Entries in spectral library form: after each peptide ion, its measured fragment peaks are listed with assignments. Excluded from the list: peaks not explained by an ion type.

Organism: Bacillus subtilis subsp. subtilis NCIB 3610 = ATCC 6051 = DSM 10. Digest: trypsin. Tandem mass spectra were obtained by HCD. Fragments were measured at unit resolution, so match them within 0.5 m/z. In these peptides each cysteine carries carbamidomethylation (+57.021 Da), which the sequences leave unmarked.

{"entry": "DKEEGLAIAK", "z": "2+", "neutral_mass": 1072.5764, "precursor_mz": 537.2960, "x": [830.39, 572.29, 218.21, 743.30, 701.35, 244.34, 479.98, 528.58, 355.19, 373.21, 831.47, 331.29, 402.25, 726.23, 702.41, 345.21, 856.33, 502.17, 201.16], "int": [100, 75, 74, 68, 57, 54, 50, 44, 35, 34, 33, 30, 25, 24, 18, 16, 16, 12, 12], "annotation": ["y8", "y6", "y2", "b7", "y7", "b2", "y9++", "p-H2O++", "b3-H2O", "b3", "y8 M+1", "y3", "y4", "b7-NH3", "y7 M+1", "a3", "b8", "b4", "y2-NH3"]}
Confidence in the match: very high

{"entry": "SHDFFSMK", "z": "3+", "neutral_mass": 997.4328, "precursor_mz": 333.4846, "x": [340.10, 225.12, 278.16, 365.16, 487.12, 322.14, 487.94, 366.07], "int": [100, 57, 48, 43, 23, 21, 8, 7], "annotation": ["b3", "b2", "y2", "y3", "b4", "b3-H2O", "b4 M+1", "y3 M+1"]}
Confidence in the match: high

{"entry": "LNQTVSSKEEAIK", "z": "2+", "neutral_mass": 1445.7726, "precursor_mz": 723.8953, "x": [891.44, 1091.54, 228.09, 715.14, 356.12, 990.41, 667.20, 589.28, 610.39, 460.12, 1187.51, 439.17, 331.18, 991.60, 804.31, 571.25, 457.18, 243.11, 538.31, 260.11, 1092.62, 717.31, 339.20, 805.37], "int": [100, 60, 54, 51, 46, 44, 41, 21, 21, 20, 20, 20, 19, 16, 16, 15, 15, 14, 14, 13, 12, 11, 10, 10], "annotation": ["y8", "y10", "b2", "p-H2O++", "b3", "y9", "y12++", "y5", "y11++", "y4", "b11", "b4-H2O", "y3", "y9 M+1", "y7", "y5-H2O", "b4", "y2-NH3", "b5-H2O", "y2", "y10 M+1", "y6", "b3-NH3", "y7 M+1"]}
Confidence in the match: very high

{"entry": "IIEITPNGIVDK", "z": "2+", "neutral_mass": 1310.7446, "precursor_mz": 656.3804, "x": [742.34, 227.16, 1085.53, 356.21, 843.36, 1086.56, 956.43, 743.42, 371.83, 844.49, 957.49, 1067.46, 361.17, 531.21, 357.26, 262.09, 469.35, 422.43, 645.28, 457.23, 441.22, 647.51, 1198.53, 628.22, 825.39, 474.28, 570.23, 328.17], "int": [100, 77, 75, 61, 60, 42, 37, 22, 16, 16, 16, 14, 14, 12, 10, 10, 9, 8, 7, 7, 6, 6, 6, 6, 5, 5, 5, 4], "annotation": ["y7", "b2", "y10", "b3", "y8", "y10 M+1", "y9", "y7 M+1", "y7++", "y8 M+1", "y9 M+1", "y10-H2O", "y3", "y5", "b3 M+1", "y2", "b4", "y8++", "y6", "y4-NH3", "a4", "p-H2O++", "y11", "y6-NH3", "y8-H2O", "y4", "b5", "a3"]}
Confidence in the match: very high

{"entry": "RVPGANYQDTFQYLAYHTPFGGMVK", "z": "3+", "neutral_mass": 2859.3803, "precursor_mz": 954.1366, "x": [229.12, 735.25, 836.35, 256.19, 246.17, 551.94, 973.47, 736.30, 1001.47, 228.18, 595.27, 948.44, 837.38, 1102.50, 827.49, 1136.55, 758.38, 491.12, 680.31, 625.53, 1103.48, 487.32, 974.55, 239.10], "int": [100, 72, 51, 48, 44, 34, 33, 30, 28, 23, 22, 20, 20, 20, 20, 18, 18, 17, 17, 14, 14, 13, 13, 13], "annotation": ["y2-NH3", "y7", "y8", "b2", "y2", "b10++", "y9", "y7 M+1", "b9", "a2 or y2-H2O", "b6", "p-H2O+++", "y8 M+1", "b10", "b14++", "y10", "b7", "y5", "b12-H2O++", "b11++", "b10 M+1", "y9++", "y9 M+1", "b2-NH3"]}
Confidence in the match: very high